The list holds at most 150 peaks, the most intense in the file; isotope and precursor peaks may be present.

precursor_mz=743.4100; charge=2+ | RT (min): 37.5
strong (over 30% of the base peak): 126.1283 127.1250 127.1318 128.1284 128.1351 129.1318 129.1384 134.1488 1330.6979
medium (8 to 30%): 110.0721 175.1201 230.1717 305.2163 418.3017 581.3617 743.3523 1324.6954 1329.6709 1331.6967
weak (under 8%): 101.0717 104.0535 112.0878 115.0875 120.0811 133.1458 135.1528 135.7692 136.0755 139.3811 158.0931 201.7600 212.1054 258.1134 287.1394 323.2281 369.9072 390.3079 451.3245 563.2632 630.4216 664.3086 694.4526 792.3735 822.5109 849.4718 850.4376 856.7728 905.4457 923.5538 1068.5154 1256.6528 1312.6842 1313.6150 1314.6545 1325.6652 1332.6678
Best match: (tmtpro)-LYIQTMQER
How sure: secure, 99%
Next best: none in contention
Modifications: a TMTpro tag on the N-terminus; Theoretical neutral mass: 1484.7982 Da; Error: +4.9 ppm; Intensity explained: 80%; Backbone bonds with an ion: 6 of 8; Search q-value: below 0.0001; Residues the ladder does not order: M6-E8
Marked peaks:
mz,ion
175.1201,y1+
563.2632,y4+
664.3086,y5+
792.3735,y6+
905.4457,y7+
1068.5154,y8+
418.3017,b1+
581.3617,b2+
694.4526,b3+
822.5109,b4+
923.5538,b5+
158.0931,y1-NH3+
287.1394,y2-NH3+
390.3079,a1+
101.0717,immonium Q
104.0535,immonium M
112.0878,immonium R-NH3
136.0755,immonium Y
305.2163,tag ion
126.1283,reporter ion
127.1250,reporter ion
127.1318,reporter ion
128.1284,reporter ion
128.1351,reporter ion
129.1318,reporter ion
129.1384,reporter ion
133.1458,reporter ion
134.1488,reporter ion
135.1528,reporter ion

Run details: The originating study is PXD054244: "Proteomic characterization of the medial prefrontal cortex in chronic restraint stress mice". The sample was obtained from Mus musculus. Sample details: material: medial prefrontal cortex. Proteins were digested with trypsin. Acquisition instrument: Orbitrap Fusion Lumos.